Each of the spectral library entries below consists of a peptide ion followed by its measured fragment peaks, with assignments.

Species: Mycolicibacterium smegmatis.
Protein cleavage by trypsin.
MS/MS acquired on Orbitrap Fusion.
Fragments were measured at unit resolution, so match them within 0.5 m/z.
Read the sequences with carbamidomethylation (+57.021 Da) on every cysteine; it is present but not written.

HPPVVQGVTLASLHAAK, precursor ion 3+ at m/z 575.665
(129.11, 26) y1-18; (130.08, 14); (147.07, 22) y1; (157.12, 8); (171.16, 8); (173.15, 82);
(185.10, 7); (187.18, 19); (197.11, 8); (199.13, 10); (201.11, 8) y2-17; (209.20, 12);
(228.14, 7); (235.16, 19) b2; (240.16, 8); (289.25, 13) y3; (294.22, 7); (314.01, 12);
(329.88, 10) b6^2+; (338.20, 9); (349.40, 8); (358.29, 11) b7^2+; (368.02, 8); (393.25, 11);
(409.16, 11); (426.32, 14) y4; (431.28, 16) b4; (443.55, 28); (444.26, 40); (475.60, 31);
(476.24, 100); (480.26, 11); (481.30, 10); (502.46, 9); (521.42, 13); (522.76, 9);
(530.30, 28) b5; (531.36, 7) b5 iso1; (613.51, 8); (626.40, 23) y6; (640.46, 8); (649.35, 12);
(658.32, 17) b6; (659.36, 10); (677.41, 11); (697.46, 43) y7; (698.44, 20); (715.40, 33) b7;
(716.42, 9) b7 iso1; (753.50, 9); (786.64, 8); (790.54, 7); (795.12, 8); (810.51, 17) y8;
(811.65, 12); (814.43, 10) b8; (854.54, 13); (887.60, 25); (897.52, 12) b9-18; (898.47, 10);
(911.68, 26) y9; (912.55, 14) y9 iso1; (915.58, 8) b9; (951.57, 43)
Probability: 0.99

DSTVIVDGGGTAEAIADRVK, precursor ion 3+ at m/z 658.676
(129.14, 26) y1-18; (143.11, 19); (157.09, 14); (171.16, 21); (173.12, 24); (175.09, 37) a2;
(183.14, 17); (185.16, 77) b2-18; (201.07, 18); (213.15, 36); (224.13, 13); (241.18, 14);
(244.12, 13); (254.10, 42); (268.12, 86); (272.15, 79); (278.08, 15); (286.14, 100) b3-18;
(287.09, 28); (304.09, 20) b3; (311.26, 15); (329.14, 14); (355.26, 16); (358.17, 12);
(367.18, 20); (385.22, 52) b4-18 or y3-17; (402.40, 46) y3; (403.25, 23); (412.21, 13); (459.17, 24);
(474.31, 12); (486.62, 14); (497.50, 12); (499.31, 14) y4-18 or b5-17; (517.27, 15) y4; (519.34, 12);
(545.27, 35); (576.55, 14); (588.38, 42) y5; (623.00, 46) y13^2+; (623.85, 20); (650.01, 53);
(673.36, 21); (674.34, 21); (680.41, 64) y14^2+; (681.31, 28); (701.53, 31) y6; (730.15, 67) y15^2+;
(772.47, 64) y7; (773.39, 39) y7 iso1; (786.67, 45) y16^2+; (787.67, 19); (887.59, 36); (888.46, 24);
(901.59, 35) y8; (902.65, 15) y8 iso1; (972.50, 30) y9; (988.51, 23); (989.53, 14); (1045.60, 54);
(1046.61, 33); (1244.68, 24) y13; (1359.63, 13) y14; (1360.62, 15)
Probability: 0.99

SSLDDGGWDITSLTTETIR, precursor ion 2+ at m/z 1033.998
(120.22, 51); (129.12, 70); (130.17, 35); (136.05, 60); (157.11, 29) b2-18 or y1-18; (158.13, 29) y1-17 or b2-17;
(159.09, 43) imm. W; (173.11, 58); (175.14, 100) y1 or b2; (183.14, 47); (186.15, 46); (187.19, 48);
(191.18, 32); (200.18, 34); (201.16, 51); (204.16, 28); (211.14, 29); (212.15, 56);
(215.17, 46); (219.11, 59); (242.21, 28); (245.02, 27); (251.15, 48); (284.27, 42);
(288.20, 41) y2 or b3; (290.19, 44); (304.17, 57); (311.08, 31); (343.25, 61); (344.17, 34);
(345.28, 31); (374.18, 31); (404.29, 47); (408.27, 32); (427.24, 32); (428.21, 36);
(458.32, 27); (459.24, 28); (500.23, 35) b5-18; (518.28, 28) b5 or y4; (557.17, 29) b6-18; (614.47, 36);
(619.32, 30) y5; (643.40, 27); (718.50, 29) y12^2+; (720.52, 39) y6; (777.59, 42); (786.65, 36);
(805.36, 30); (829.50, 27); (831.51, 36); (849.33, 30); (891.32, 39); (920.56, 38) y8;
(952.10, 28); (977.61, 28); (1021.54, 72) y9; (1022.64, 46) y9 iso1; (1134.73, 31) y10; (1135.70, 37);
(1215.54, 55); (1249.85, 57) y11; (1250.71, 54) y11 iso1; (1302.73, 65)
Probability: 0.99

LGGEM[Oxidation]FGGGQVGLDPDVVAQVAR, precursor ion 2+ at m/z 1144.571
(136.05, 14); (147.23, 10); (169.37, 13); (175.22, 18) y1; (187.12, 9); (197.09, 24);
(202.08, 10); (209.12, 10); (213.11, 12); (244.14, 17); (246.23, 22) y2; (270.19, 13);
(272.23, 19); (295.09, 12); (311.28, 11); (313.16, 21); (316.04, 12); (328.21, 10);
(334.21, 9); (339.29, 9) b4-18; (385.27, 10); (391.24, 14); (424.20, 11); (432.22, 13);
(452.50, 10); (460.17, 11); (471.34, 10); (473.26, 17) y4; (504.22, 12) b5; (526.29, 9) y5-18;
(531.25, 9); (543.05, 10); (544.28, 37) y5; (545.41, 11) y5 iso1; (559.39, 9); (582.27, 17);
(587.24, 11); (588.34, 10); (617.68, 9); (633.37, 11) b6-18; (643.34, 11) y6; (644.56, 14);
(699.34, 12); (700.41, 14); (701.84, 38); (702.54, 19); (714.52, 11); (742.54, 39) y7;
(743.56, 17) y7 iso1; (809.53, 9); (815.36, 9); (839.29, 13); (856.58, 19); (857.40, 14);
(886.34, 9); (954.58, 100) y9; (955.56, 55) y9 iso1; (1069.65, 19) y10; (1070.61, 18); (1239.79, 28) y12;
(1240.73, 21) y12 iso1; (1338.75, 13) y13; (1339.66, 10) y13 iso1; (1402.77, 13)
Probability: 0.99